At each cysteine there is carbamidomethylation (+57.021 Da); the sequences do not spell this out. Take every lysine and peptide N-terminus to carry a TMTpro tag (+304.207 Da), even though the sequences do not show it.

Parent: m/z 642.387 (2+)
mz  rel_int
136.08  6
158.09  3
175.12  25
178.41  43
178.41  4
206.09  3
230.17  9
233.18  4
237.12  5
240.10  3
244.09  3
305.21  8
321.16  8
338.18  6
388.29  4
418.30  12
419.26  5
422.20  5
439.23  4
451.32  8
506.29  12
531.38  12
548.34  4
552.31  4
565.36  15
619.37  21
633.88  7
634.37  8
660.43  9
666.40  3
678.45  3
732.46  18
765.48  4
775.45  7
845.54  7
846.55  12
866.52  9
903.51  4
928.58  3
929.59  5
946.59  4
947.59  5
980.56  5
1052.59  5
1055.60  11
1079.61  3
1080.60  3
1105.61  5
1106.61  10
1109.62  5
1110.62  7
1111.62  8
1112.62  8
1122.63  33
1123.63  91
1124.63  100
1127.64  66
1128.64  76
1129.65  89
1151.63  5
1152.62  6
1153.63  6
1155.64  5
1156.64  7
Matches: {"NSIILTYR": 0.99}
Formula: C52[13C]7H99N13[15N]2O16; Share of listed intensity explained: 15%; From protein: Cleavage and polyadenylation specificity factor subunit 2 (CPSF2, Q9P2I0); Measured neutral mass: 1282.759 Da; Residues the ladder does not order: none
What each peak is: y1 175.12; b3 619.37; b4 732.46; b2 506.29; y2-17 321.16; whole tag 305.21; b5 845.54; y2 338.18; imm. Y 136.08; b1 419.26; y3-17 422.20; y3 439.23; b6 946.59; y4 552.31; b6-18 928.58; y1-17 158.09

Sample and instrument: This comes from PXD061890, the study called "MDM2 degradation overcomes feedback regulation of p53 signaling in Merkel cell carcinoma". Taxon: Homo sapiens. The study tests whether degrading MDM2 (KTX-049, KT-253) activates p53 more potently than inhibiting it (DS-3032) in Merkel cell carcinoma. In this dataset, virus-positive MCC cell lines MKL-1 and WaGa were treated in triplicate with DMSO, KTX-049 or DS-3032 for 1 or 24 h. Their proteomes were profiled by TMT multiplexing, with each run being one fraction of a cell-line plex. Protease used: trypsin. For these measurements the instrument was Orbitrap Fusion Lumos and fragmentation was done by HCD.